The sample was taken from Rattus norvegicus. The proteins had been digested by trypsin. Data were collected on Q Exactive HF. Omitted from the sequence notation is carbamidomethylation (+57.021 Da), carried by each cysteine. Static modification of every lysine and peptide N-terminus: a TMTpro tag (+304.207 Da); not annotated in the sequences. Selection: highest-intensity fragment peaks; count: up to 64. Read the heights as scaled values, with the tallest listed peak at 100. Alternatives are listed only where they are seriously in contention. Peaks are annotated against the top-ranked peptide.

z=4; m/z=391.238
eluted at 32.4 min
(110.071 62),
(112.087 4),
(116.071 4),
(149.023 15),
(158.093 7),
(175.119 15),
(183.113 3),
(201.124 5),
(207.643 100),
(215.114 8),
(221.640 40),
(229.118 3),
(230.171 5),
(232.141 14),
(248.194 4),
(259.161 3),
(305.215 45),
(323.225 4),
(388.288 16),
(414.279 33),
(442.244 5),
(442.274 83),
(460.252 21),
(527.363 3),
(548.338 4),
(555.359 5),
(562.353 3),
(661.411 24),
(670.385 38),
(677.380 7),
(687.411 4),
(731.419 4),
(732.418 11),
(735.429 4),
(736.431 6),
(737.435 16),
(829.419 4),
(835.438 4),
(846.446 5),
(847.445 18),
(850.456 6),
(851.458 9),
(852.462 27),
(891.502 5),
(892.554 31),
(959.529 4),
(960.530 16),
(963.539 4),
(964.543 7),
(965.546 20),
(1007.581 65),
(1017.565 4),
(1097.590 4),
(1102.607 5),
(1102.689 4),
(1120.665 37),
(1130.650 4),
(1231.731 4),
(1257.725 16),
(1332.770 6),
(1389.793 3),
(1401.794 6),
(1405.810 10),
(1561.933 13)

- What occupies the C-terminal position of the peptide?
  R, that is, arginine.

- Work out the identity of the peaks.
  [(110.07, "immonium H"), (112.09, "immonium R-NH3"), (158.09, "y1-NH3"), (175.12, "y1"), (201.12, "internal LD-CO"), (215.11, "y2-NH3"), (221.64, "b1²⁺"), (229.12, "internal LD"), (232.14, "y2"), (305.22, "tag ion"), (414.28, "a1"), (442.24, "y4-H2O"), (442.27, "b1"), (460.25, "y4"), (527.36, "a2"), (548.34, "internal DK"), (555.36, "b2"), (562.35, "internal KE"), (670.39, "b3"), (677.38, "internal DKE"), (892.55, "y5"), (1007.58, "y6"), (1102.69, "b4"), (1120.67, "y7"), (1231.73, "b5"), (1561.93, "p")]

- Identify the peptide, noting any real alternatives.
  HLDKEVGR
Confidence in the match: almost certain, 99%